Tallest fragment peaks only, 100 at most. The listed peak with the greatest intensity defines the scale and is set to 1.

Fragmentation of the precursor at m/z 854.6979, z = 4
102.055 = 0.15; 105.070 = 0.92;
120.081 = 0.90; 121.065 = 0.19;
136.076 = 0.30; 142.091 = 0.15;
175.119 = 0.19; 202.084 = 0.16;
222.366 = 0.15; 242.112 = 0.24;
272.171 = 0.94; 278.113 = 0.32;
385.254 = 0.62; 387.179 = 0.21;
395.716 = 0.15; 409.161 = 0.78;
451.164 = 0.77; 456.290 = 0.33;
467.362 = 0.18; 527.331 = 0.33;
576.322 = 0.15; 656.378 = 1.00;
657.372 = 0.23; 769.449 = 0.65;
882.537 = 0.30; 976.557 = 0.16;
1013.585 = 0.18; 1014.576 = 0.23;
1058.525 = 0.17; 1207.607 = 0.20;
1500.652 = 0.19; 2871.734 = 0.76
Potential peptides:
  YNLINEYFLVGVTEELEDFIMLLEAALPR at M+1 (fairly confident)
Share of listed intensity explained: 51%
Bond coverage: 10 of 28
Precursor neutral mass: 3414.762 Da (M+1 peak)
What each peak is: 175.119 [y1 +R], 272.171 [y2 +P], 385.254 [y3 +L], 456.290 [y4 +A], 527.331 [y5 +A], 656.378 [y6 +E], 769.449 [y7 +L], 882.537 [y8 +L], 1013.585 [y9 +M], 278.113 [b2 +YN], 102.055 [imm(E)], 120.081 [imm(F)], 136.076 [imm(Y)]

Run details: Source organism: Homo sapiens. Sample details: material: cell line; strain: TOV112DR. Proteolytic enzyme: trypsin. Ion dissociation was performed by HCD.